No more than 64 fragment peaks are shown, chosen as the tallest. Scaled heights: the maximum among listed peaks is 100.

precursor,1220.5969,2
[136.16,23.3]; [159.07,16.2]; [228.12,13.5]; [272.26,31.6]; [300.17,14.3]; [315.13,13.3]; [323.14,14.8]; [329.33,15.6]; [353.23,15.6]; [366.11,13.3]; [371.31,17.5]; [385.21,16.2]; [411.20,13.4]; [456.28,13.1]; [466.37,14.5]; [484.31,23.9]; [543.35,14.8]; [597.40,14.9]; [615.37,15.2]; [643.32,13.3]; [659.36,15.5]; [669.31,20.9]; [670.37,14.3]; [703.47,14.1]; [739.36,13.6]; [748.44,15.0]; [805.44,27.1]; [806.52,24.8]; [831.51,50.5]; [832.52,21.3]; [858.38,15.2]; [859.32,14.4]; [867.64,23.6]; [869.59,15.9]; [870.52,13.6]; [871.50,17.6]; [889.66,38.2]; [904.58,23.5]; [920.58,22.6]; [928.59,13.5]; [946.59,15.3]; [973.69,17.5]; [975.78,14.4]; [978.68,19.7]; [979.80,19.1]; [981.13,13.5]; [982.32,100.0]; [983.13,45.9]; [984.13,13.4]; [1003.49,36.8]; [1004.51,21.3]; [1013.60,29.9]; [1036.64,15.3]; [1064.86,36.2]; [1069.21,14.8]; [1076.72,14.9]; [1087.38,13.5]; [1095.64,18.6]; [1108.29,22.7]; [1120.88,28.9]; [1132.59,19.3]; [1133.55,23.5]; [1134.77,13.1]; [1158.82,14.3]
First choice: SIIGLMIESNIHEGN(+0.98)QSSEQPR
Estimated confidence: 0.95
Lower-ranked matches: none in contention
Mods: deamidation on N15
Chemical formula: C101H166N30O38S
Bonds covered: 9 of 21
Order not fixed by the main ion series: S1-G4, I7-H12, S17-Q20, P21-R22
Peaks accounted for:
272.26,y2
353.23,b4-18
371.31,b4
466.37,b5-18
484.31,b5
597.40,b6-18
615.37,b6
703.47,y6
831.51,y7
832.52,y7+i
946.59,y8
1003.49,y9
1004.51,y9+i
1132.59,y10

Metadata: Proteolytic enzyme: trypsin. Instrument and fragmentation method: Orbitrap Fusion, HCD. Fragment m/z values are accurate only to about 0.5.